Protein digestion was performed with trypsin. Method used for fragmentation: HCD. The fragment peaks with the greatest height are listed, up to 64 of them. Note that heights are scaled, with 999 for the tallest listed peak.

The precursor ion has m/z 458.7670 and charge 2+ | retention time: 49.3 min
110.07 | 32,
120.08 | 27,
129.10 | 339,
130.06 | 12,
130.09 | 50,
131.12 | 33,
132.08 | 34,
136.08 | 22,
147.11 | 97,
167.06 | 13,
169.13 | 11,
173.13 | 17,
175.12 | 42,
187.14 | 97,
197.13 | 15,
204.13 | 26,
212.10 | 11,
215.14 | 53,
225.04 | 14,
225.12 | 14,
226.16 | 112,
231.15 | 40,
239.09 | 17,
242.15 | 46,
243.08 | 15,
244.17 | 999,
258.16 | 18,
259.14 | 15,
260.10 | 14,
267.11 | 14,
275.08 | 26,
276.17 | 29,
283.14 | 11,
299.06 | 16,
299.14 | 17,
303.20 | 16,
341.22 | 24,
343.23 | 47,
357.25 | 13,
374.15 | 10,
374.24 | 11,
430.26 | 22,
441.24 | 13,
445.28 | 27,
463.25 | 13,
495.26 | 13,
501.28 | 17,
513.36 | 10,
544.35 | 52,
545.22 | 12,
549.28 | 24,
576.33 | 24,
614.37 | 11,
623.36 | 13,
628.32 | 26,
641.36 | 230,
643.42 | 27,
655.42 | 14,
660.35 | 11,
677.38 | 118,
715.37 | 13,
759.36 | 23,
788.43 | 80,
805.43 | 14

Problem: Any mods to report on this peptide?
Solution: No, nothing to report.

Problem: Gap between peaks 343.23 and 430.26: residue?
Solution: The residue matching the gap of 87.03 is serine (S), residue mass 87.03.

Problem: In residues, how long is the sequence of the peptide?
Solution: The peptide is 8 residues long.

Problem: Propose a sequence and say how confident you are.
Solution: KFPNSPVK
Reliability: 0.90
Other candidates: KFPNSVPK, probability 0.05
The order of two neighbouring residues is in doubt.

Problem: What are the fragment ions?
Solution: 147.11 y1+, 343.23 y3+, 430.26 y4+, 641.36 y6+, 788.43 y7+, 276.17 b2+, 129.10 y1-H2O+, 130.09 y1-NH3+, 623.36 y6-H2O+, 258.16 b2-H2O+, 259.14 b2-NH3+, 120.08 F immonium